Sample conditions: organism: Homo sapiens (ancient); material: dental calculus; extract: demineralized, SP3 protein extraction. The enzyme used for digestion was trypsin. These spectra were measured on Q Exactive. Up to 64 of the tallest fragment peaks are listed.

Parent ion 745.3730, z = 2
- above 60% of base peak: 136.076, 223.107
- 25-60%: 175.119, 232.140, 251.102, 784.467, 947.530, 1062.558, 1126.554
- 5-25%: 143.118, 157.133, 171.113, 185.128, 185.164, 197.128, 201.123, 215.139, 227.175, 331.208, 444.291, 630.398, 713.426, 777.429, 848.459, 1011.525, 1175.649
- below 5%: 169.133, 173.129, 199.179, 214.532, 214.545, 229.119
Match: SYLDYAM[+15.9949]SVIVGR
Reliability: firm
Close rivals: -
PTMs: oxidation on M7 | Elemental formula: C66H104N16O21S | Precursor error: +2.1 ppm | Precursor neutral mass: 1488.731 Da | Order not fixed by the main ion series: S1-Y2, S8-V9
Interpreted peaks:
mz,ion
136.076,immonium Y
175.119,y1
201.123,internal LD-CO
223.107,a2
229.119,internal LD
232.140,y2
251.102,b2
331.208,y3
444.291,y4
630.398,y6
713.426,y7-CH4SO
777.429,y7
784.467,y8-CH4SO
848.459,y8
947.530,y9-CH4SO
1011.525,y9
1062.558,y10-CH4SO
1126.554,y10